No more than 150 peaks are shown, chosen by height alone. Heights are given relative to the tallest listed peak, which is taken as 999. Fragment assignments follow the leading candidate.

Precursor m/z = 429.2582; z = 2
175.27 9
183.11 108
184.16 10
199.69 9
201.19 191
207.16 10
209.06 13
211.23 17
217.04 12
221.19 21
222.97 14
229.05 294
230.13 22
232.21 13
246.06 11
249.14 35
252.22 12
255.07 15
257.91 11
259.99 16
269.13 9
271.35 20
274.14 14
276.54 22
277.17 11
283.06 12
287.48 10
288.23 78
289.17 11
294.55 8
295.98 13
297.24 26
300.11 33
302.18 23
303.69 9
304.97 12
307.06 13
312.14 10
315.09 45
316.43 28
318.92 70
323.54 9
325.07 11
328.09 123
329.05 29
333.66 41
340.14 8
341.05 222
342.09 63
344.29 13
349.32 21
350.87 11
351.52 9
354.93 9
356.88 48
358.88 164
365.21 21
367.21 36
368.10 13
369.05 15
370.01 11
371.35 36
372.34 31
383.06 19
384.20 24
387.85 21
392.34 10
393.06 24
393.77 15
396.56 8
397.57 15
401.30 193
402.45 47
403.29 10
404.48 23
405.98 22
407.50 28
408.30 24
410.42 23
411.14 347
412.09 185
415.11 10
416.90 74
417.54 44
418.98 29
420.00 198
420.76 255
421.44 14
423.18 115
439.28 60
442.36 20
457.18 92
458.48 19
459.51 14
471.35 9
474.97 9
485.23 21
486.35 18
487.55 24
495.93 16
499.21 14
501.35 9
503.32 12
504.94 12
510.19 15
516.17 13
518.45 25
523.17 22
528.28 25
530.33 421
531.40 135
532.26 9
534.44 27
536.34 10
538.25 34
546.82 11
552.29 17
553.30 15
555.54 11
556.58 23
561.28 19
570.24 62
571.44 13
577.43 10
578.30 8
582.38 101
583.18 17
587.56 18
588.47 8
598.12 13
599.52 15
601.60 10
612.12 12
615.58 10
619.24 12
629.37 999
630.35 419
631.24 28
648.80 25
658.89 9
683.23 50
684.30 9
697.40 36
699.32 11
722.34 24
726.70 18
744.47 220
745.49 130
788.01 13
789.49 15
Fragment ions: y2 = 288.23, y3 = 401.30, y4 = 530.33, y5 = 629.37, b2 = 229.05, b3 = 328.09, b4 = 457.18, b5 = 570.24, y3-NH3 = 384.20, b4-H2O = 439.28, a2 = 201.19, a3 = 300.11, y3 isotope = 402.45, y4 isotope = 531.40, y5 isotope = 630.35
Interpretation: EVVEILR (moderate, 70%); LDVLELR (very low, 10%); EVLDLLR (very low, 5%)
More than one sequence is compatible with the scan.

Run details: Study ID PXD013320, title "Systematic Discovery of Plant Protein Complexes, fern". Source species: Ceratopteris richardii. Native protein complexes of fern (Ceratopteris richardii) frond extract were separated by size exclusion chromatography to profile co-fractionating proteins. Runs are consecutive fractions of a single separation, with no treatment comparison. Sample conditions: run type: fraction series; material: frond extract; extract: native extract, size exclusion chromatography. Protein digestion was performed with trypsin. The spectra were recorded on Orbitrap Fusion. Low-resolution MS/MS; allow 0.5 m/z on fragment masses.